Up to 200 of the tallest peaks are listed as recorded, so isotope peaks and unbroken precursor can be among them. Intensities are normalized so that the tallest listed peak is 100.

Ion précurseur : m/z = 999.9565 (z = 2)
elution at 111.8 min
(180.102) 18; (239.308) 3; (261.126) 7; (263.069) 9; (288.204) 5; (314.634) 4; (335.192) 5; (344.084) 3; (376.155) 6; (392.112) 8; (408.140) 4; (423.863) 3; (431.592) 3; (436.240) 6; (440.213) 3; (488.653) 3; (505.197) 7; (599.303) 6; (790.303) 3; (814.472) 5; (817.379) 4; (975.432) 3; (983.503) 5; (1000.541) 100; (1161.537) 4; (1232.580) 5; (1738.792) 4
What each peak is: y3 +TSK = 335.192, y4 +T = 436.240, y5 +Y = 599.303, y6 +W(diox) = 817.379, y10 = 1161.537, y11 +A = 1232.580, y15 = 1738.792, b2 +IM(ox) = 261.126, b3 +D = 376.155, b4 +E = 505.197, internal-M(ox)D = 263.069, internal-M(ox)DE = 392.112, internal-DEY = 408.140
Rank 1: IM(ox)DEYVAGVSTW(diox)YTTSK 90%
Monoisotopic mass: 1997.8928 Da; Precursor error: +2.8 ppm; Intensity explained: 32%; Backbone bonds with an ion: 9 of 16; Protein match: Adenylylsulfate reductase, alpha subunit (apsA, Q8KE27); Organism: Chlorobaculum tepidum; Neutral mass: 1997.898 Da; Residues whose order the peaks leave open: I1-M2, Y5-V6, G8-T11, T15-K17

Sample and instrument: The sample comes from Chlorobaculum tepidum TLS. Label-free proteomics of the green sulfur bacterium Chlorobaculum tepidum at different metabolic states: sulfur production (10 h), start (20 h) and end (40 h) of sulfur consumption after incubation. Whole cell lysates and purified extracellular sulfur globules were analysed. Conditions of this sample: material: whole cell lysate; time: 20 hours post incubation. Proteins were digested with trypsin. Note that fragmentation was by HCD.